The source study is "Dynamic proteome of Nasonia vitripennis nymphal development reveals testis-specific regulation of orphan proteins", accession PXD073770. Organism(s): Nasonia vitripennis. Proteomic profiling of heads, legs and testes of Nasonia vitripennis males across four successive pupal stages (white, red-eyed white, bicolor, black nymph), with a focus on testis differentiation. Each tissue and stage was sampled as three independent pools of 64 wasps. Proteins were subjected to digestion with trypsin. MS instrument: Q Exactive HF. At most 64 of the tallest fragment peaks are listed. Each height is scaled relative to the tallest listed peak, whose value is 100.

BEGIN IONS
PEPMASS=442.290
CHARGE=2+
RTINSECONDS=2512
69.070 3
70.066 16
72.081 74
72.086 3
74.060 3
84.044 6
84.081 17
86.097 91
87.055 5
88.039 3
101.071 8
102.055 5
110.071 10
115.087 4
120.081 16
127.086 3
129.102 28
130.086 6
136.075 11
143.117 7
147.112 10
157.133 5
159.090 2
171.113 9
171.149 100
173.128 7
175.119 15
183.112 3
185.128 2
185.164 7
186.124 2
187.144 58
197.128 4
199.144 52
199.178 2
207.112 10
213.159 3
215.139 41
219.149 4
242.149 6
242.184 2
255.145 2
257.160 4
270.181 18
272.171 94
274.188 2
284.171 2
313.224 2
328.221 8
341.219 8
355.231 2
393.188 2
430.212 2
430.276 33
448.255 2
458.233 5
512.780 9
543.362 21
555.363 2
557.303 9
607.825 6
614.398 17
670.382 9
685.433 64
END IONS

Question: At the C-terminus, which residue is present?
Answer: R (arginine).

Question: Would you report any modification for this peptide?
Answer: No modification to report.

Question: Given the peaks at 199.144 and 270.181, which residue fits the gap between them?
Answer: The separation is 71.037, consistent with alanine (A) at residue mass 71.037.

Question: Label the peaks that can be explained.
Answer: 175.119 is y1 +R; 274.188 is y2 +V; 430.276 is y4 +GV; 543.362 is y5 +I; 614.398 is y6 +A; 685.433 is y7 +A; 199.144 is b2 +VV; 270.181 is b3 +A; 341.219 is b4 +A; 257.160 is y2-NH3; 171.149 is a2; 242.184 is a3; 313.224 is a4; 143.117 is int. VA-CO; 157.133 is int. AI-CO; 171.113 is int. VA; 185.128 is int. AI; 242.149 is int. VAA; 355.231 is int. VAAI; 72.081 is imm. V; 86.097 is imm. L/I

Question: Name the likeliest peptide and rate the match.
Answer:
#1 VVAAIGVVR (confidence 99%)

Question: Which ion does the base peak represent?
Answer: The peak at m/z 171.149 comes from a2, that is, the first 2 residues (VV), charge 1+, minus CO.

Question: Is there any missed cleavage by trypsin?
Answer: There are none.

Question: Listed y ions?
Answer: y1, y2, y4, y5, y6 and y7.

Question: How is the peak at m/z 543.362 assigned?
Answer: The peak at m/z 543.362 is y5: the last 5 residues (IGVVR), charge 1+.